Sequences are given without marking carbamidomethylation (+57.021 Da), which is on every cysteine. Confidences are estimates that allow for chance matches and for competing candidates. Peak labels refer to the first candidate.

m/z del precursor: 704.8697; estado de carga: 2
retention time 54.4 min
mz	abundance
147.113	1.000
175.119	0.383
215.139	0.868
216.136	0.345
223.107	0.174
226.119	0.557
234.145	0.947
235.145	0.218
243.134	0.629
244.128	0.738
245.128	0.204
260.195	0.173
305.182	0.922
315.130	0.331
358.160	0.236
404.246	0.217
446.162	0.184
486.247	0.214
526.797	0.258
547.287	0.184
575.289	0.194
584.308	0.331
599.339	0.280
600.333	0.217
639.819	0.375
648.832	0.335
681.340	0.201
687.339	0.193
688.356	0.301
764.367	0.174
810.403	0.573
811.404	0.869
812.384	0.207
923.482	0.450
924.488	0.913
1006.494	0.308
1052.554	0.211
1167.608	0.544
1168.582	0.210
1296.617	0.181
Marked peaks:
* 147.113 = y1 +K
* 234.145 = y2 +S
* 305.182 = y3 +A
* 404.246 = y4 +V
* 810.403 = y7 +ENY
* 923.482 = y8 +I
* 243.134 = b2 +IE
* 358.160 = b3 +D
* 599.339 = b5 +KI
* 216.136 = y2-18
* 575.289 = y10-17^2
* 639.819 = y11-17^2
* 215.139 = a2
* 244.128 = internal-DK
Candidate: IEDKIENYVASK
Match confidence: 99%
Mods: none; Formula: C62H101N15O22; Bond coverage: 8 of 11; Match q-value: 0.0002; Taxon: Bombyx mori; Measured neutral mass: 1407.725 Da; Order not fixed by the main ion series: I1-E2, E6-Y8

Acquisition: The sample material stems from Bombyx mori. Sample details: material: whole animal; time: egg, freshly laid (white); stage: egg. Digestion of the proteins employed trypsin. Instrument used: Orbitrap Exploris 480. Fragmentation used: HCD.